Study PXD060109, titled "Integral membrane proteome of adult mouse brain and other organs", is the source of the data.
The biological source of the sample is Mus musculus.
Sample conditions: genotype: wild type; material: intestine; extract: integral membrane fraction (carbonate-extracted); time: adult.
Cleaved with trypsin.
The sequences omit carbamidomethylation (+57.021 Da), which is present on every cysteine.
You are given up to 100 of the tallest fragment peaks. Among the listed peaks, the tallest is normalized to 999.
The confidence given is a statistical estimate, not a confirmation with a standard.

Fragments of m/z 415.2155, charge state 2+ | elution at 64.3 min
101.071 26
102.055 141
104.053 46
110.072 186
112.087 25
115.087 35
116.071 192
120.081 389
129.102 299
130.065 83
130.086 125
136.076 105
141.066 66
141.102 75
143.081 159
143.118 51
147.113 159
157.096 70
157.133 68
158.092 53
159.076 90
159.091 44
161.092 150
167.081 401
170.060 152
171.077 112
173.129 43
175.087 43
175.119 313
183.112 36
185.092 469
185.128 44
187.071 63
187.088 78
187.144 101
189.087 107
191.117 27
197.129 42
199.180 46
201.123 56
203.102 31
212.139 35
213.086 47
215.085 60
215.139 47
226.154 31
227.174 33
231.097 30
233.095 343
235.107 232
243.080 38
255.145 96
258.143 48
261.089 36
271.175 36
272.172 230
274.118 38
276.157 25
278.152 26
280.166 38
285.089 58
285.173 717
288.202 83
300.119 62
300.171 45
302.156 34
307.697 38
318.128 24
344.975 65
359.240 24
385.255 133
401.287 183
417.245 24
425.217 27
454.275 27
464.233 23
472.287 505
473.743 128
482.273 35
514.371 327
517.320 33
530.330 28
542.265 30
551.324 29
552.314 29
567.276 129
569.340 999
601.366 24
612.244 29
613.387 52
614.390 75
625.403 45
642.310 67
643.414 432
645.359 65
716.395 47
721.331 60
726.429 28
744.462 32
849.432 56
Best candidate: EMPSLPR
Confidence in the match: firm
Modifications: none
Elemental formula: C35H60N10O11S
Intensity explained: 34%
Fragment matches: a1 at 102.055; M immonium at 104.053; R-NH3 immonium at 112.087; y1-NH3 at 158.092; y1 at 175.119; a2 at 233.095; b2-H2O at 243.080; y2-NH3 at 255.145; b2 at 261.089; y2 at 272.172; y5 2+ at 285.173; y3 at 385.255; y4-H2O at 454.275; y4 at 472.287; y5-H2O at 551.324; y5-NH3 at 552.314; y5 at 569.340